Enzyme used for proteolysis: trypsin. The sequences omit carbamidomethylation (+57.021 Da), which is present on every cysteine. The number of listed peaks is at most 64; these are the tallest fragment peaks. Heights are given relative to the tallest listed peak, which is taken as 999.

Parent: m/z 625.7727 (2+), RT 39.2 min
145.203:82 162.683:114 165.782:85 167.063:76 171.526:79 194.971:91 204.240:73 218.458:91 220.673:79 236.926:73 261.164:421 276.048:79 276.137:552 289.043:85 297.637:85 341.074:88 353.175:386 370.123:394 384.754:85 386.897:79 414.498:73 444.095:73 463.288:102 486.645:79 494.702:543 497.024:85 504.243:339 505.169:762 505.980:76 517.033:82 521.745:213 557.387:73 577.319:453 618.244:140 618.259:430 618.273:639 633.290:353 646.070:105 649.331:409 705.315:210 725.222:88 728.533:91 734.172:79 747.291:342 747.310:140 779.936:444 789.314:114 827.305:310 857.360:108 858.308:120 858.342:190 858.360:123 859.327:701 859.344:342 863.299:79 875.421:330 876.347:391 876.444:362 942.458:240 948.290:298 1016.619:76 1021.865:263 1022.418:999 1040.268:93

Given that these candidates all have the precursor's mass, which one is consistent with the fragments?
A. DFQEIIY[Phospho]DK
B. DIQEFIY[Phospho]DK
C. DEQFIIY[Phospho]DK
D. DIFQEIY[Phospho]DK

D
b and y ions matched to peaks: 3 for A, 4 for B, 3 for C and 6 for D.

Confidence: 98%
Assignments: 504.243 -> b4, 505.169 -> y3, 618.259 -> y4, 633.290 -> b5, 747.291 -> y5, 857.360 -> y6-H2O, 858.342 -> y6-NH3, 1022.418 -> y7